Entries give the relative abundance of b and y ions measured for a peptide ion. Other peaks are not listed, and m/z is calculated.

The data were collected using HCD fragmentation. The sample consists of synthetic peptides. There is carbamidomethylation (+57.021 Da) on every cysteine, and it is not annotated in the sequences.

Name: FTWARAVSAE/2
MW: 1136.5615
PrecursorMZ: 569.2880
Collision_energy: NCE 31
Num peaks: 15
148.060 57 y1
219.098 25 y2
249.123 24 b2
306.130 9 y3
435.203 2 b3
445.230 4 y8++
460.243 1 b8++
632.336 10 y6
662.341 4 b5
703.373 36 y7
733.378 11 b6
832.446 27 b7
889.453 100 y8
919.478 20 b8
990.516 33 b9

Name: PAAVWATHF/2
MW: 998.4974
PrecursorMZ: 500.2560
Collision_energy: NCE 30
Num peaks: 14
169.097 90 b2
240.134 100 b3
303.145 67 y2
339.203 49 b4
404.193 33 y3
417.716 14 b8++
475.230 28 y4
525.282 7 b5
596.319 5 b6
661.309 67 y5
697.367 4 b7
760.378 29 y6
831.415 60 y7
902.452 47 y8

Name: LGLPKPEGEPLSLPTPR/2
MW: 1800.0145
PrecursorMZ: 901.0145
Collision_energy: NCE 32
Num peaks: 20
171.113 3 b2
175.119 4 y1
272.172 5 y2
284.197 5 b3
470.272 11 y4
509.345 3 b5
583.356 3 y5
646.846 34 y12++
670.388 3 y6
710.893 5 y13++
759.420 40 y14++
815.962 8 y15++
880.525 32 y8
921.504 4 b9
1009.568 2 y9
1066.589 16 y10
1195.632 5 y11
1292.684 100 y12
1420.779 5 y13
1517.832 7 y14

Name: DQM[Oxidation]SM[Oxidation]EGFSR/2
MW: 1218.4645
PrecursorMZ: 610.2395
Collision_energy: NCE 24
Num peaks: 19
175.119 11 y1
244.093 80 b2
262.151 37 y2
391.128 34 b3
409.219 12 y3
415.179 1 y7++
466.241 39 y4
478.160 8 b4
488.697 51 y8++
552.726 20 y9++
595.283 36 y5
625.196 7 b5
742.319 27 y6
754.238 9 b6
811.260 4 b7
829.351 100 y7
958.328 6 b8
976.386 92 y8
1045.360 3 b9

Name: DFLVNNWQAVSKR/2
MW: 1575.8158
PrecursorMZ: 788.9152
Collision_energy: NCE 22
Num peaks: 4
376.187 100 b3
657.867 50 y11++
731.402 100 y12++
1102.575 100 y9

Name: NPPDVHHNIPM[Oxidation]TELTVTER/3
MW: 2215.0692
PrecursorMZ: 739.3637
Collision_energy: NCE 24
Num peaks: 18
175.119 4 y1
212.103 12 b2
405.209 4 y3
456.210 10 b8++
512.752 19 b9++
596.798 100 y10++
605.325 6 y5
634.796 4 b11++
718.409 6 y6
749.841 6 b13++
778.891 6 y13++
847.420 10 y14++
896.954 6 y15++
948.500 6 y8
954.468 6 y16++
1002.994 73 y17++
1024.496 23 b9
1192.588 21 y10